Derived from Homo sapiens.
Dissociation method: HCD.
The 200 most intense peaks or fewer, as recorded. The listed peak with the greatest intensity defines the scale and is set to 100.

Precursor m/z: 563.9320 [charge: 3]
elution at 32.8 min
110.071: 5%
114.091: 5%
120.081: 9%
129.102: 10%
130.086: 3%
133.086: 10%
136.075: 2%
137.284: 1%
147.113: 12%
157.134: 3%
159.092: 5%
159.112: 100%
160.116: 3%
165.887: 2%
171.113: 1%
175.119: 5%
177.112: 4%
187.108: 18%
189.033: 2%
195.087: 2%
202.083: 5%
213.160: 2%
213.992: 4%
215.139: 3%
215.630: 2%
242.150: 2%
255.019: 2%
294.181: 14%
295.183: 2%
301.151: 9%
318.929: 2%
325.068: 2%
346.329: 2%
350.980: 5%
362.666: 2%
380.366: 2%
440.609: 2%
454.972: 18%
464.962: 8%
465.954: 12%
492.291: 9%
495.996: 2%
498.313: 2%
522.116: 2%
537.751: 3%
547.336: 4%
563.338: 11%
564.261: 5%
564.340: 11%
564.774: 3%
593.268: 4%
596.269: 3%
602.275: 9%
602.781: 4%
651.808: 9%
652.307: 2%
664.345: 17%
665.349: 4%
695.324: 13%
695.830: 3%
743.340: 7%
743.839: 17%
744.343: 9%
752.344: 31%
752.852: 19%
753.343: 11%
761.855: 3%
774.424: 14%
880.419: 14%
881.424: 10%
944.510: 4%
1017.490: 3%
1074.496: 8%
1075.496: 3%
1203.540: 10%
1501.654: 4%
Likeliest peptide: SVNSVEGHSEPSWFK
Confidence: high, 99%
Other possibilities: none
Modifications: none
Chemical formula: C75H108N20O25
Monoisotopic mass: 1688.7794 Da
Precursor error: -3.1 ppm
Intensity explained: 67%
Bonds covered: 9 of 14
Source protein: 1-phosphatidylinositol 3-phosphate 5-kinase (PIKFYVE, Q9Y2I7)
Observed mass: 1688.774 Da
Order taken from the database: S1-V2, G7-H8, S9-E10, P11-W13
Labelled peaks: a(2) (159.11), y(13)++ (752.34), y(13)++ isotope (752.85), b(2) (187.11), y(5) (664.35), y(13)-NH3++ (743.84), y(7) (880.42), y(2) (294.18), y(12)++ (695.32), y(1) (147.11), y(10) (1203.54), y(7) isotope (881.42), y(1)-H2O (129.10), y(10)++ (602.28), y(11)++ (651.81), y(13)-NH3++ isotope (744.34), Imm-F (120.08), b(3) (301.15), y(9) (1074.50), y(13)-H2O++ (743.34), internal NS (202.08), Imm-W (159.09), Imm-H (110.07), y(10)-H2O++ (593.27), y(5) isotope (665.35), y(10)++ isotope (602.78), y(1)-NH3 (130.09), y(9)++ (537.75), y(9) isotope (1075.50), y(12)++ isotope (695.83), a(2) isotope (160.12), y(11)++ isotope (652.31), y(2) isotope (295.18), internal GH (195.09)